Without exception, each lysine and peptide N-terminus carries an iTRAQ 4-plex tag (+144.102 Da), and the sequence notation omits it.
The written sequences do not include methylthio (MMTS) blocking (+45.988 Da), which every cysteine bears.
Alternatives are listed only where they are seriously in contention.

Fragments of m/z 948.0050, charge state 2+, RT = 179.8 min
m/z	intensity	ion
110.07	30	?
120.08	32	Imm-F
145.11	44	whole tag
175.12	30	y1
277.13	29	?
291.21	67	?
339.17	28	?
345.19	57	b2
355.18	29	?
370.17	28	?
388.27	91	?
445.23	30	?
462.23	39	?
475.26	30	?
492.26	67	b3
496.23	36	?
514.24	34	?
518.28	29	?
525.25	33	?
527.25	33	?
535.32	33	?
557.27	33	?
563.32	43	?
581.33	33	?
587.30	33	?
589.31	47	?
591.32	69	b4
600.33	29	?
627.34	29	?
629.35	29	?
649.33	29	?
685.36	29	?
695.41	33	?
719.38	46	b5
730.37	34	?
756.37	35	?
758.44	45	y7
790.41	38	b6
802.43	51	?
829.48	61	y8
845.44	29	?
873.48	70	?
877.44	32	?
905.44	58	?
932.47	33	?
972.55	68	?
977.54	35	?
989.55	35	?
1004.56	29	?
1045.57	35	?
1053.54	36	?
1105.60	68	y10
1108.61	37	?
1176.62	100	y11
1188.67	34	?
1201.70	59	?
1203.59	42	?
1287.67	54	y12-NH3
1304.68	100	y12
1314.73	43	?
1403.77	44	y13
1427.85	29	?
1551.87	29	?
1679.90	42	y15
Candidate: AEFVQAFEALAQVATR
Reliability: very strong, 99%
Formula: C83[13C]3H135N22[15N]O25
Monoisotopic mass: 1894.0070 Da
Matched intensity: 33%
Source protein: 7-cyano-7-deazaguanine synthase (queC, A0A2W1KDK1)
Location: 138-153
Species: Acidithiobacillus ferrooxidans

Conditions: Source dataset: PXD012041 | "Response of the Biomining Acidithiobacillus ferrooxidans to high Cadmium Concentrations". Organism(s): Acidithiobacillus ferrooxidans ATCC 53993. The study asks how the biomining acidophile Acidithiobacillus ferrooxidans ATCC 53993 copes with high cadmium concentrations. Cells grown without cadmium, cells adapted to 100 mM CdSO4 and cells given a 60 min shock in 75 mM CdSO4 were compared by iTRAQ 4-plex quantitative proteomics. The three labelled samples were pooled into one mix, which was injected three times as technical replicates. Conditions of this sample: strain: ATCC 53993; material: cells; itraq mix: control (114), adapted to 100 mM CdSO4 (115), 60 min shock in 75 mM CdSO4 (116). Proteins were digested with trypsin. Instrument: TripleTOF 5600.